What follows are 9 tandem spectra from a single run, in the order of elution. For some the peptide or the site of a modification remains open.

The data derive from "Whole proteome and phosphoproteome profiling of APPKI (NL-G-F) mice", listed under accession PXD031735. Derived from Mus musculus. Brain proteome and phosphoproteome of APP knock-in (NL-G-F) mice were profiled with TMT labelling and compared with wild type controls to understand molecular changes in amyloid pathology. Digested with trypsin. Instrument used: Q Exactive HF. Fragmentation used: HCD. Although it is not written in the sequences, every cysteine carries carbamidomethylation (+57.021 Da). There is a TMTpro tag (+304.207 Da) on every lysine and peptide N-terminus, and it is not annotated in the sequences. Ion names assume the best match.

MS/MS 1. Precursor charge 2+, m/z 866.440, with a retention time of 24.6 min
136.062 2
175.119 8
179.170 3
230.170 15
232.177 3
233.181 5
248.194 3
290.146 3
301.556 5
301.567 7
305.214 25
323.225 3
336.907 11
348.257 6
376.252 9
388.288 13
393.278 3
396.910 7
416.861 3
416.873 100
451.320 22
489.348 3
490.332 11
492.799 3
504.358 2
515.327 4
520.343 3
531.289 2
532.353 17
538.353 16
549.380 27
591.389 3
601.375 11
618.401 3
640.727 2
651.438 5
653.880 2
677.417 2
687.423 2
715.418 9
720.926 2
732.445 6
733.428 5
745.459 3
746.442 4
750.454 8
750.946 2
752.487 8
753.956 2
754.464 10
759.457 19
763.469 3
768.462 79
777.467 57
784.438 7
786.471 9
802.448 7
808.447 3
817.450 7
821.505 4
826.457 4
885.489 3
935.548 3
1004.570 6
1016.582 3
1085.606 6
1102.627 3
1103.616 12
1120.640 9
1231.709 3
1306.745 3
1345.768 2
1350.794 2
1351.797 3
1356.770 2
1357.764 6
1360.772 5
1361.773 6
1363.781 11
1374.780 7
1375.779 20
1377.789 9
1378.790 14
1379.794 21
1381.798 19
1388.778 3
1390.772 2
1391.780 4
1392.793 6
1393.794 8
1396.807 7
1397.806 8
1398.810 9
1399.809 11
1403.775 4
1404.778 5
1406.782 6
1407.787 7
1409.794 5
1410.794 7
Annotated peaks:
ion	m/z
cleaved tag	305.214
a1+	348.257
b1+	376.252
y1+	451.320
a2+	504.358
b2-NH3+	515.327
y2-H2O+	520.343
b2+	532.353
y2+	538.353
b3-H3PO4+	601.375
y3+	651.438
b4-H3PO4+	715.418
y4+	752.487
precursor-H3PO4++	817.450
y5-H3PO4+	821.505
y6-H3PO4+	935.548
Top candidate: ARS(ph)NS(ph)TLSK
Estimated confidence: uncertain, 50%
Other contenders: ARS(ph)NST(ph)LSK - outside chance, 35%
Too few site-determining ions to place the modification firmly.

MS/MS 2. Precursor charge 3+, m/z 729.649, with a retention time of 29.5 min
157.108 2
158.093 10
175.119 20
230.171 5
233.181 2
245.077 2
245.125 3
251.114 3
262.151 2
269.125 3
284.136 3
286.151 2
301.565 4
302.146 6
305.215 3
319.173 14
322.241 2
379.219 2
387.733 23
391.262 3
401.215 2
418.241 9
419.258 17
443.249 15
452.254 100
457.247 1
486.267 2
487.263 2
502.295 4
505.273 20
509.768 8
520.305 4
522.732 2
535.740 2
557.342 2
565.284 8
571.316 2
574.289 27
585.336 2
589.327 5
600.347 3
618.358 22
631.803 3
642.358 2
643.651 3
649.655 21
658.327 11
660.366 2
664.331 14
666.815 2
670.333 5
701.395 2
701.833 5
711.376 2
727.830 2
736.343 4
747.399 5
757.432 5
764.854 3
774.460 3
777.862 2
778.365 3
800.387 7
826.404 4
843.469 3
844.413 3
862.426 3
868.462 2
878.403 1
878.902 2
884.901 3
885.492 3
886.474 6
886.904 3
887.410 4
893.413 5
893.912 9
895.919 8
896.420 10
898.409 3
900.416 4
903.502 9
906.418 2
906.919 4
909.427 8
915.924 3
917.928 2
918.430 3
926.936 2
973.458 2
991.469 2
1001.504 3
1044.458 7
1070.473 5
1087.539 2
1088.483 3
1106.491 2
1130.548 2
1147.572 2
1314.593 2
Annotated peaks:
ion	m/z
y1-H2O+	157.108
y1-NH3+	158.093
y1+	175.119
int DE	245.077
y2-NH3+	245.125
y2+	262.151
int ER	286.151
y3-NH3+	302.146
cleaved tag	305.215
y3+	319.173
y7-NH3++	379.219
y7++	387.733
a1+	391.262
y4-NH3+	401.215
y4+	418.241
b1+	419.258
y8-H2O++	443.249
y8++	452.254
int ERLS	486.267
y5-H2O+	487.263
b2-H2O+	502.295
y5+	505.273
y9++	509.768
b2+	520.305
y10-H2O++	565.284
y10++	574.289
b3-H3PO4+	589.327
y6-H2O+	600.347
y6+	618.358
y11++	631.803
b4-H3PO4+	660.366
y13-H3PO4++	701.833
y7-NH3+	757.432
y7+	774.460
y8-H2O+	885.492
y8-NH3+	886.474
y8+	903.502
y9-NH3+	1001.504
y10-NH3+	1130.548
y10+	1147.572
Top candidate: NTS(ph)AS(ph)DEDERLSVGSR
Estimated confidence: secure, 98%

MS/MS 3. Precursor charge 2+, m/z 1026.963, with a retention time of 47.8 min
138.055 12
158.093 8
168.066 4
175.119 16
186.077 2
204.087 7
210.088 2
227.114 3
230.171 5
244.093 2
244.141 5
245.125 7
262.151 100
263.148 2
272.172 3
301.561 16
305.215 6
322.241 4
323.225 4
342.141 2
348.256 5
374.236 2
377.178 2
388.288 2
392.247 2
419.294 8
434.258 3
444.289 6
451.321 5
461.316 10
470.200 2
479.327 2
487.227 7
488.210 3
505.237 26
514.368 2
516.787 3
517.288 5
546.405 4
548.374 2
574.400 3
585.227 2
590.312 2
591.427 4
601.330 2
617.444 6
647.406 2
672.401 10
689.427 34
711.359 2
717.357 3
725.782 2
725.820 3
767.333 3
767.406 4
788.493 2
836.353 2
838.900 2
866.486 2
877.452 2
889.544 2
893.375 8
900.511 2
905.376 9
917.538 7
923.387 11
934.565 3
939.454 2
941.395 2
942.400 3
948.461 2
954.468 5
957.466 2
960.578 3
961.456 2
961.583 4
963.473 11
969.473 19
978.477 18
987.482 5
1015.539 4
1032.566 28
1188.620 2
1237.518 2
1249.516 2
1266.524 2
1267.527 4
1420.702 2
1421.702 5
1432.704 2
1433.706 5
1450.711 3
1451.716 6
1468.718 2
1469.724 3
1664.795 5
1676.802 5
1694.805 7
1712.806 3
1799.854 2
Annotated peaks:
ion	m/z
y1-NH3+	158.093
y1+	175.119
int DQ	244.093
y2-H2O+	244.141
y2-NH3+	245.125
y2+	262.151
cleaved tag	305.215
y3+	377.178
b1+	461.316
y4-H2O+	487.227
y4-NH3+	488.210
y4+	505.237
a2+	546.405
b2+	574.400
b3-NH3+	672.401
b3+	689.427
y6+	767.333
b4+	788.493
y7-H3PO4+	836.353
a5+	889.544
b5-NH3+	900.511
b5+	917.538
y8-H3PO4+	923.387
b6-NH3+	1015.539
b6+	1032.566
b8-H3PO4+	1188.620
y11-H3PO4+	1266.524
b10-H3PO4+	1450.711
Top candidate: RLDVEDSS(ph)FDQDSR
Estimated confidence: probable, 85%
Other contenders: RLDVEDS(ph)SFDQDSR - outside chance, 15%
Too few site-determining ions to place the modification firmly.

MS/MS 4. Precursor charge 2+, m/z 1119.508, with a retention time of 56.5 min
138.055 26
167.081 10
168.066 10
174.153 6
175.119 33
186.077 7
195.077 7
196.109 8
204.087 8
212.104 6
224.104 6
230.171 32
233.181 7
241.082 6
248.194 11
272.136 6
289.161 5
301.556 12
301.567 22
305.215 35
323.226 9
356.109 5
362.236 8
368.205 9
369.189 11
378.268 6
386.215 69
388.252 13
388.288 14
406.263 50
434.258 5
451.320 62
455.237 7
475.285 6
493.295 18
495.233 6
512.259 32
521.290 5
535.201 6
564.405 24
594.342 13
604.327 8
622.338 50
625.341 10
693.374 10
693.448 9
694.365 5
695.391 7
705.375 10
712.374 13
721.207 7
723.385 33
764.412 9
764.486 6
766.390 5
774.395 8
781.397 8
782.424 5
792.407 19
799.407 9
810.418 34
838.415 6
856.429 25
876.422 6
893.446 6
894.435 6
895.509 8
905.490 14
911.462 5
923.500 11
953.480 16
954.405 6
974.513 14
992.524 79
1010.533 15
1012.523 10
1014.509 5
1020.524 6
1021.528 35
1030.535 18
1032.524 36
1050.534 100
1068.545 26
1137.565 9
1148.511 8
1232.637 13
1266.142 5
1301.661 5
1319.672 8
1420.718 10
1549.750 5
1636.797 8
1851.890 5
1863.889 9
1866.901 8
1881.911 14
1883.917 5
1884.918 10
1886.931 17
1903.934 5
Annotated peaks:
ion	m/z
y1+	175.119
int PN	212.104
y2-NH3+	272.136
y2+	289.161
cleaved tag	305.215
y3-H2O+	368.205
y3-NH3+	369.189
a1+	378.268
y3+	386.215
b1+	406.263
y4-H3PO4+	455.237
b2-H2O+	475.285
b2+	493.295
y5-H3PO4+	512.259
y4-H2O+	535.201
a3+	594.342
b3-H2O+	604.327
b3+	622.338
y6-H3PO4+	625.341
a4+	695.391
b4-H2O+	705.375
y7-H3PO4+	712.374
b4+	723.385
a5+	782.424
b5-H2O+	792.407
y8-H3PO4+	799.407
b5+	810.418
y9-H3PO4+	856.429
a6+	895.509
b6-H2O+	905.490
b6+	923.500
y10-H3PO4+	953.480
y9+	954.405
b7-H3PO4+	992.524
y11-H3PO4+	1050.534
y11+	1148.511
Top candidate: TSETSIS(ph)PPGSSIGS(ph)PNR
Estimated confidence: secure, 99%

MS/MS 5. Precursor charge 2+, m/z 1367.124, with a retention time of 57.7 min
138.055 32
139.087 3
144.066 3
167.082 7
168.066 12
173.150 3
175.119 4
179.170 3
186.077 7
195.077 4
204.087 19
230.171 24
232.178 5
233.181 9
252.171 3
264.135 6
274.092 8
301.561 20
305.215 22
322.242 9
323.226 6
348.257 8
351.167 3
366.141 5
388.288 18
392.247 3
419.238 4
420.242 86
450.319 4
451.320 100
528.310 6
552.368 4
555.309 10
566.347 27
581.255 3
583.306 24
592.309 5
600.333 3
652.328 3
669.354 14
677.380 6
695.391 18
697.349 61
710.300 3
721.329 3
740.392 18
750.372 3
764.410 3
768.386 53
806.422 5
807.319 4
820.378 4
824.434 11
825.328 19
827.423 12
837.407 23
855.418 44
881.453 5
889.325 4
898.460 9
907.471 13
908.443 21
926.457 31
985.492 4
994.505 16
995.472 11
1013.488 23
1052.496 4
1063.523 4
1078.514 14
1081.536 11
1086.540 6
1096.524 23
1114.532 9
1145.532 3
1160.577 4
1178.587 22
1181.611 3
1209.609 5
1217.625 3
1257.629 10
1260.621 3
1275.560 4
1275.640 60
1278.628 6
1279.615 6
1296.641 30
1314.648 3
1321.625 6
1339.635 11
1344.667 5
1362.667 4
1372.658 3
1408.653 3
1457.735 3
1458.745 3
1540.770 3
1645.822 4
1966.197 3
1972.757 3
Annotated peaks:
ion	m/z
cleaved tag	305.215
a1+	392.247
b1+	420.242
y1+	451.320
a2+	555.309
y2+	566.347
b2+	583.306
a3+	669.354
y3-H2O+	677.380
y3+	695.391
b3+	697.349
a4+	740.392
b4-H2O+	750.372
b4+	768.386
y4-H2O+	806.422
y4+	824.434
a5+	827.423
b5-H2O+	837.407
b5+	855.418
a6+	898.460
y5-CH4SO+	907.471
b6-H2O+	908.443
b6+	926.457
a7+	985.492
y6-CH4SO+	994.505
b7-H2O+	995.472
b7+	1013.488
y7-CH4SO+	1081.536
a8+	1086.540
b8-H2O+	1096.524
b8+	1114.532
y7+	1145.532
y8-CH4SO+	1178.587
b9-H2O+	1209.609
y9-CH4SO+	1275.640
b10-H3PO4+	1296.641
y9-H2O+	1321.625
y9+	1339.635
y10-H3PO4+	1408.653
Top candidate: DYNASASTIS(ph)PPSSM(ox)EEDK
Estimated confidence: probable, 95%

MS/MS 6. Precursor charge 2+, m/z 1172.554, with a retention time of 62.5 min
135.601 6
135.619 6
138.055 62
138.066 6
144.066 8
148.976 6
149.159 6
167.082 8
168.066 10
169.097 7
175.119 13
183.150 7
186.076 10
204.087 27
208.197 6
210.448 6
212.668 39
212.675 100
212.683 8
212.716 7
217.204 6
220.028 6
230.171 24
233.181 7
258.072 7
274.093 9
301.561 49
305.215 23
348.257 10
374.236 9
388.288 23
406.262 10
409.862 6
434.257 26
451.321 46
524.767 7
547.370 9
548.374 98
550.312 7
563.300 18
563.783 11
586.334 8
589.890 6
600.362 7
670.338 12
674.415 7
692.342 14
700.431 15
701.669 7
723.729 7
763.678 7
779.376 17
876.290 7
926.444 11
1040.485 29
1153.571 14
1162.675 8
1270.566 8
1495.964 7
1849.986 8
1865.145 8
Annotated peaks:
ion	m/z
cleaved tag	305.215
a1+	406.262
b1+	434.257
y1+	451.321
y2+	548.374
b2+	563.300
b3+	692.342
b4+	779.376
b5+	926.444
b6+	1040.485
b7+	1153.571
Top candidate: EEESFNIQNSM(ox)S(ph)PK
Estimated confidence: favoured, 80%
Other contenders: EEESFNIQNS(ph)M(ox)SPK - outside chance, 15%
Too few site-determining ions to place the modification firmly.

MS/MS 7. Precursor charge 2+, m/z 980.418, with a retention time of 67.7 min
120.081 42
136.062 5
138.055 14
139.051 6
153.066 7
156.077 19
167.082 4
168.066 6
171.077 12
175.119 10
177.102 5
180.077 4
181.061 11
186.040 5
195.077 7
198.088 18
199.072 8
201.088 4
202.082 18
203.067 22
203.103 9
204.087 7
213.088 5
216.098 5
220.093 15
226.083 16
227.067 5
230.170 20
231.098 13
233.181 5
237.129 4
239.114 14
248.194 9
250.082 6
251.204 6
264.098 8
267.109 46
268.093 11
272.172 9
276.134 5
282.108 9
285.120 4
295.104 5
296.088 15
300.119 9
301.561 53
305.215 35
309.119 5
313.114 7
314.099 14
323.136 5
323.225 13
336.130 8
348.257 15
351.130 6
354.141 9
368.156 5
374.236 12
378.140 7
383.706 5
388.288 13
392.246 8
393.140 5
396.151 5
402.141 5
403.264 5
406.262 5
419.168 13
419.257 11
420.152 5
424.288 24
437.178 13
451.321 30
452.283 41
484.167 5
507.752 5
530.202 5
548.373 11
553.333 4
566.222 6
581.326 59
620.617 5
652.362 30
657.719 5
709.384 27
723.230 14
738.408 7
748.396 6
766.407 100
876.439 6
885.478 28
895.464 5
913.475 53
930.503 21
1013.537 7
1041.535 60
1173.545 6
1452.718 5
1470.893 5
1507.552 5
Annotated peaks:
ion	m/z
F immonium	120.081
y2-H2O+	202.082
y2-NH3+	203.067
y2+	220.093
cleaved tag	305.215
a1+	424.288
b1+	452.283
a2+	553.333
b2+	581.326
b3+	652.362
b4+	709.384
a5+	738.408
b5-H2O+	748.396
b5+	766.407
a6+	885.478
b6-H2O+	895.464
b6+	913.475
a7+	1013.537
b7+	1041.535
Top candidate: FEAGGFQSSQS(ph)TENS
Estimated confidence: outside chance, 35%
Other contenders: FEAGGFQSS(ph)QSTENS - outside chance, 35%; FEAGGFQS(ph)SQSTENS - outside chance, 15%; FEAGGFQSSQST(ph)ENS - outside chance, 10%
Too few site-determining ions to place the modification firmly.

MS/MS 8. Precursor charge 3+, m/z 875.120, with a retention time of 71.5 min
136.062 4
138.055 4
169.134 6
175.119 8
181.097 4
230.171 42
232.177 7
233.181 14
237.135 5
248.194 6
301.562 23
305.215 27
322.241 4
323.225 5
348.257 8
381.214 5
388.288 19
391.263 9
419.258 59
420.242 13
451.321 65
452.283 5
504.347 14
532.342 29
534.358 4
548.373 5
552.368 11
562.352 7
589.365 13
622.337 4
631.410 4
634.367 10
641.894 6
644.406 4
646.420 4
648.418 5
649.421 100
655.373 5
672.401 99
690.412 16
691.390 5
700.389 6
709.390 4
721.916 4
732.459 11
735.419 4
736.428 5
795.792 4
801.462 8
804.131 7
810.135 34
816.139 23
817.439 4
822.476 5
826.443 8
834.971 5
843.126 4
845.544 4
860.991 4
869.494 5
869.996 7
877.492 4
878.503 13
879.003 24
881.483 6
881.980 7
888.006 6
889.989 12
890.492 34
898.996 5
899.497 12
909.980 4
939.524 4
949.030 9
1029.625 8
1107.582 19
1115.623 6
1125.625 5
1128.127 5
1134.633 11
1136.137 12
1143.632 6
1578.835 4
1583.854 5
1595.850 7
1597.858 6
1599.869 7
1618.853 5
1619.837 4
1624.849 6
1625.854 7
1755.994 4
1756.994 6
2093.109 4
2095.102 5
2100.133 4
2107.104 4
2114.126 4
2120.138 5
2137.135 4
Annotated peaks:
ion	m/z
cleaved tag	305.215
a1+	391.263
b1+	419.258
y1+	451.321
a2+	504.347
b2+	532.342
y2-H2O+	534.358
y2+	552.368
b3+	589.365
y3-H2O+	631.410
y9-H3PO4++	641.894
y3+	649.421
b4-H3PO4+	672.401
y4-H3PO4+	732.459
y5-H3PO4+	845.544
y14-H3PO4++	878.503
y14-H3PO4++ iso1	879.003
y7-H3PO4+	1029.625
y14-H3PO4+	1755.994
y14-H3PO4+ iso1	1756.994
y17-H3PO4+	2107.104
Top candidate: NLGT(ph)PTSSTPRPSIT(ph)PTK
Estimated confidence: uncertain, 55%
Other contenders: NLGTPTSST(ph)PRPSIT(ph)PTK - outside chance, 15%; NLGTPTS(ph)STPRPSIT(ph)PTK - outside chance, 10%; NLGTPT(ph)SSTPRPSIT(ph)PTK - outside chance, 5%
Too few site-determining ions to place the modification firmly.

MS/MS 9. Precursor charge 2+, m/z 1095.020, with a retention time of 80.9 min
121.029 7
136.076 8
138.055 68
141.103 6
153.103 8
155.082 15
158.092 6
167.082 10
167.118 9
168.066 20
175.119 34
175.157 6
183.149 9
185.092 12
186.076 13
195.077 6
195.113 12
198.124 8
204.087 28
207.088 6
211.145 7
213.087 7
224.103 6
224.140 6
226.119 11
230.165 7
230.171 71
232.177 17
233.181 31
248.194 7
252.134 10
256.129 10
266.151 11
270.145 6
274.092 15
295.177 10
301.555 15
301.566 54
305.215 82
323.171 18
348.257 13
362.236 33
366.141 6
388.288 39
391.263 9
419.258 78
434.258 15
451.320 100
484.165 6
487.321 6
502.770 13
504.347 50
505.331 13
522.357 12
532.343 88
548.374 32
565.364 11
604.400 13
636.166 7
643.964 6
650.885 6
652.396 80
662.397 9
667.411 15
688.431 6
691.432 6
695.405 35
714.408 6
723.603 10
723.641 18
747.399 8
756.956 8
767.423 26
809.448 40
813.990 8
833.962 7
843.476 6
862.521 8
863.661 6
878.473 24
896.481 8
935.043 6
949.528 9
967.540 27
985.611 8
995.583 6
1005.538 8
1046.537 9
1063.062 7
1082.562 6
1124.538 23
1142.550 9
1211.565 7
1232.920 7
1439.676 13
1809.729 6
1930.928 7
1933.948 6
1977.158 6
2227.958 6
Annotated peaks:
ion	m/z
Y immonium	136.076
cleaved tag	305.215
b1+	362.236
a2+	391.263
b2+	419.258
y1+	451.320
a3+	504.347
b3+	532.343
y2+	565.364
y3+	652.396
a4+	667.411
b4+	695.405
y4+	767.423
b5+	809.448
b6-H3PO4+	878.473
y6-H2O+	949.528
y6+	967.540
y7+	1082.562
b8-H3PO4+	1124.538
b9-H3PO4+	1211.565
b11-H3PO4+	1439.676
Top candidate: GGLYNS(ph)MDSLDSNK
Estimated confidence: favoured, 80%
Other contenders: GGLYNSMDS(ph)LDSNK - outside chance, 10%
Too few site-determining ions to place the modification firmly.